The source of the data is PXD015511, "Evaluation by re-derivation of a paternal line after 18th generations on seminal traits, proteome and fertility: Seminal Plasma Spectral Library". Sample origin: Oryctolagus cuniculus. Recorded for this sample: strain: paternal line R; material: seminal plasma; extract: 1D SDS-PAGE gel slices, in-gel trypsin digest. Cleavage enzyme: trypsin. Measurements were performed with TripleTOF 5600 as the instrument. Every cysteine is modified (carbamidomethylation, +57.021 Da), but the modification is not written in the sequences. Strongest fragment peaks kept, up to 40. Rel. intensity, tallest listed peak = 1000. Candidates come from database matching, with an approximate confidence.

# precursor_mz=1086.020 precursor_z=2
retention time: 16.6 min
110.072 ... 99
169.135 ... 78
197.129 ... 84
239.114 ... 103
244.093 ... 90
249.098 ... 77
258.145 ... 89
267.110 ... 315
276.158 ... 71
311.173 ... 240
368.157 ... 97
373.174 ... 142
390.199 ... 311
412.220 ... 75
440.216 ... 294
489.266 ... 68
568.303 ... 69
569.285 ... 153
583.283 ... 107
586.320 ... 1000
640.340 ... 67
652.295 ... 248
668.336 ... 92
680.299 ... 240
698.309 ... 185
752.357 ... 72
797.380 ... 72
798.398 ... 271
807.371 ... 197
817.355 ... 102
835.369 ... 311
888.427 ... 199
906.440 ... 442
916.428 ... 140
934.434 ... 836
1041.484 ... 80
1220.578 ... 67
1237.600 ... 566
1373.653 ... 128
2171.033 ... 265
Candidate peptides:
1) HETSKDHVPVNEPDPVNEK	0.99
Calculated monoisotopic mass: 2170.0291 Da; Species: Oryctolagus cuniculus; Precursor neutral mass: 2170.025 Da
Peaks accounted for: 586.32 -> y5, 934.43 -> b8, 1237.60 -> y11, 906.44 -> a8, 267.11 -> b2, 390.20 -> y3, 835.37 -> b7, 440.22 -> int(PVNE), 798.40 -> y7, 2171.03 -> prec, 652.30 -> int(PVNEPD), 680.30 -> b6-H2O, 311.17 -> int(PVN), 807.37 -> a7, 698.31 -> b6, 569.29 -> y5-NH3, 373.17 -> y3-NH3, 916.43 -> b8-H2O, 1373.65 -> b12, 583.28 -> b5, 239.11 -> a2, 817.36 -> b7-H2O, 110.07 -> imm. H, 368.16 -> b3, 244.09 -> int(NE), 258.15 -> y2-H2O, 197.13 -> int(VP), 1041.48 -> y9, 169.14 -> int(VP-CO), 249.10 -> b2-H2O, 276.16 -> y2, 568.30 -> y5-H2O, 489.27 -> y4, 1220.58 -> y11-NH3